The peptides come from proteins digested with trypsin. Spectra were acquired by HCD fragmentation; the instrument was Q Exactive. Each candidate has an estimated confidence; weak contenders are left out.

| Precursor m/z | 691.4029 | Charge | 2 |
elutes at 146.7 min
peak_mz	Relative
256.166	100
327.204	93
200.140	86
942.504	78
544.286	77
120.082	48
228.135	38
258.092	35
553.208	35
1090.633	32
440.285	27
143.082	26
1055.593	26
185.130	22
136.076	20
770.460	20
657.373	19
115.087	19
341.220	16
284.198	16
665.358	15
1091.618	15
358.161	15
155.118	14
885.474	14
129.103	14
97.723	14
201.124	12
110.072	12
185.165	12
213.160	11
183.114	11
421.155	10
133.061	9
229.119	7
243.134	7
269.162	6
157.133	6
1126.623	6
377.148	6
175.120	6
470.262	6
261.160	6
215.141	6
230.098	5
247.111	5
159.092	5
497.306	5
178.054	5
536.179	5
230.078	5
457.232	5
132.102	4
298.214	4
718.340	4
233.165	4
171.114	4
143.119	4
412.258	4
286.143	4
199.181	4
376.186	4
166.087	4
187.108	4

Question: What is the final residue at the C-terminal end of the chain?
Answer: Arginine [R].

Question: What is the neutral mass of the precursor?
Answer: Subtract 1.00728 from the m/z and multiply the result by 2: 1380.791 Da.

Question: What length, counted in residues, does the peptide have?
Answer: The peptide has 13 residues.

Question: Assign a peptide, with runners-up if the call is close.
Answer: (+43.01)-VLAIGDLLPNGTR - 90%

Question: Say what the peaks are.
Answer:
115.09 a1
143.08 b1
143.12 internal IG-28
157.13 internal LA-28
171.11 internal IG
175.12 y1
185.13 internal LA
201.12 internal DL-28
229.12 internal DL
256.17 b2
286.14 internal IGD
298.21 internal LAI
327.20 b3
440.29 b4
497.31 b5
544.29 y5
657.37 y6
770.46 y7
885.47 y8
942.50 y9
1055.59 y10
1126.62 y11

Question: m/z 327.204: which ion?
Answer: The annotation at m/z 327.204 is b3, which stands for the first 3 residues (VLA), charge 1+.